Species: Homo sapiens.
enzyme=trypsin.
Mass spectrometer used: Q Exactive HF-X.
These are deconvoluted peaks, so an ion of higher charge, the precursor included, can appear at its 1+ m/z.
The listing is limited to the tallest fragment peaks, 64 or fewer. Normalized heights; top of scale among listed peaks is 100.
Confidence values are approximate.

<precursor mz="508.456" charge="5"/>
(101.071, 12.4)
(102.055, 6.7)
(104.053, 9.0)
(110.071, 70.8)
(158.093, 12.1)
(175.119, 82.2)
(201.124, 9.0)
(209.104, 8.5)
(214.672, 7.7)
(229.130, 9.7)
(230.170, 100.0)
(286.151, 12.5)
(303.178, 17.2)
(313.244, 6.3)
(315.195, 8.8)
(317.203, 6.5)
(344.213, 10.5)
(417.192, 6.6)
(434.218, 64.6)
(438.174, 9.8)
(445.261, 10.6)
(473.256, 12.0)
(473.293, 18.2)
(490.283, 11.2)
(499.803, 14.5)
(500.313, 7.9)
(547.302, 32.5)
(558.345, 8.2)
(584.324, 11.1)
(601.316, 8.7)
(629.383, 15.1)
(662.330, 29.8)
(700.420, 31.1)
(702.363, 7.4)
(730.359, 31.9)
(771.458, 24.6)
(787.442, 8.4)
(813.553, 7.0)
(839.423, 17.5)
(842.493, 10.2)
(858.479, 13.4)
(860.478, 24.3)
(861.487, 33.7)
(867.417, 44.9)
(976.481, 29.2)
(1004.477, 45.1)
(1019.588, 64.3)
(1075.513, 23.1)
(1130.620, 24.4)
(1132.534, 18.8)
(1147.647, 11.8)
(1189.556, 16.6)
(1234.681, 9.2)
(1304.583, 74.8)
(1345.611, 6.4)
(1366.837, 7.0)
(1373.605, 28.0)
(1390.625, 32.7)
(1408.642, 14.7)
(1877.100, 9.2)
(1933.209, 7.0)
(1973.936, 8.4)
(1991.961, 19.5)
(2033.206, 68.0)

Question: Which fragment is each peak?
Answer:
mz,ion
175.12,y1+
303.18,y2+
434.22,y3+
547.30,y4+
662.33,y5+
1019.59,y6+
1147.65,y7+
1234.68,y8+
344.21,b1+
473.26,b2+
601.32,b3+
730.36,b4+
867.42,b5+
1004.48,b6+
1075.51,b7+
1132.53,b8+
1189.56,b9+
1304.58,b10+
1991.96,b14+
158.09,y1-NH3+
286.15,y2-NH3+
417.19,y3-NH3+
1130.62,y7-NH3+
1373.61,b11-H2O+
1973.94,b14-H2O+
445.26,a2+
702.36,a4+
839.42,a5+
976.48,a6+
209.10,internal HA
473.29,internal K[+229.1629]D
101.07,imm. Q
102.06,imm. E
104.05,imm. M
110.07,imm. H
230.17,cleaved tag

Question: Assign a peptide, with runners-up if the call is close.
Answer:
1. [+229.1629]-NEQEHHAGGDSQK[+229.1629]DIMQR (prob. 99%)